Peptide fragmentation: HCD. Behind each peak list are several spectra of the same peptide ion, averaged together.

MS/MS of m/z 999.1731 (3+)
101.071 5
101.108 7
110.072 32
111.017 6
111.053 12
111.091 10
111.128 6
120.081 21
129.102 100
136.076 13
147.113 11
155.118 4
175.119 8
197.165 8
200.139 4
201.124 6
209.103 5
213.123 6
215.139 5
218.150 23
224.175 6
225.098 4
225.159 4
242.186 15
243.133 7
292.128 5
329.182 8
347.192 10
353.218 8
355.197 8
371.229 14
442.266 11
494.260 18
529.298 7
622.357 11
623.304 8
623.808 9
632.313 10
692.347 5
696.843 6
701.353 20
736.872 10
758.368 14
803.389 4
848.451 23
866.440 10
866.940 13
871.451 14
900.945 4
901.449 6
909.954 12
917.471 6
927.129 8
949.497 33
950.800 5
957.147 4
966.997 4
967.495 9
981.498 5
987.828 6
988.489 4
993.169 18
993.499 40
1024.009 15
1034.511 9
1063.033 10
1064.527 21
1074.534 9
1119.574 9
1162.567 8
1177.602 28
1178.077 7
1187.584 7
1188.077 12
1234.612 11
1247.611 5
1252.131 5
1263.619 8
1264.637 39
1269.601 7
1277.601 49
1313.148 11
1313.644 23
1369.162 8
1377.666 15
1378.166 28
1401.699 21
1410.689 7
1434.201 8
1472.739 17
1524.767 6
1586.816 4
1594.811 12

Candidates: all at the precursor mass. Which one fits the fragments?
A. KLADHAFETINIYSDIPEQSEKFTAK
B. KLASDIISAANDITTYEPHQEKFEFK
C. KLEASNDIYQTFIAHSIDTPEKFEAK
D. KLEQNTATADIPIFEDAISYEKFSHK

Option: C; peptide: KLEASNDIYQTFIAHSIDTPEKFEAK. b and y ions matched in the spectrum: 6 for A, 5 for B, 39 for C and 6 for D.

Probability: 99%
Labelled peaks:
* 129.102 = y1-H2O
* 993.499 = precursor-NH3 3+
* 1264.637 = y11
* 949.497 = y8
* 110.072 = imm(H)
* 1177.602 = y10
* 1378.166 = y24 2+ isotope
* 218.150 = y2
* 848.451 = y7
* 1313.644 = y23 2+ isotope
* 1064.527 = y9
* 120.081 = imm(F)
* 1401.699 = y12
* 701.353 = y12 2+
* 494.260 = y4
* 993.169 = precursor-H2O 3+
* 1472.739 = y13
* 1024.009 = b18 2+
* 242.186 = b2
* 1377.666 = y24 2+
* 371.229 = b3
* 871.451 = b8
* 758.368 = b7
* 866.940 = y15 2+
* 136.076 = imm(Y)
* 1594.811 = b14
* 1188.077 = b21 2+ isotope
* 909.954 = b16 2+
* 442.266 = b4
* 622.357 = y5
* 1313.148 = y23 2+
* 147.113 = y1
* 736.872 = y13 2+
* 1063.033 = y18 2+
* 347.192 = y3
* 632.313 = b11 2+
* 866.440 = b15 2+
* 1074.534 = b19 2+
* 1119.574 = y19 2+
* 1034.511 = b9
* 623.808 = b11-H2O 2+ isotope
* 329.182 = y3-H2O
* 1434.201 = y25 2+
* 623.304 = b11-H2O 2+
* 355.197 = PEK internal
* 1162.567 = b10
* 1263.619 = b11
* 353.218 = b3-H2O
* 1369.162 = y24-NH3 2+
* 1410.689 = b12
* 1187.584 = b21 2+
* 101.108 = a1
* 243.133 = LE internal
* 529.298 = b5
* 201.124 = y2-NH3
* 901.449 = b16-NH3 2+
* 696.843 = b12-H2O 2+
* 917.471 = y16 2+
* 213.123 = b4-NH3 2+
* 224.175 = b2-H2O
* 981.498 = y17 2+
* 1247.611 = y11-NH3
* 292.128 = YQ internal
* 692.347 = y12-H2O 2+
* 215.139 = LE-CO internal
* 209.103 = AH internal
* 101.071 = imm(Q)
* 900.945 = b16-H2O 2+
* 200.139 = y2-H2O
* 225.098 = HS internal
* 225.159 = b2-NH3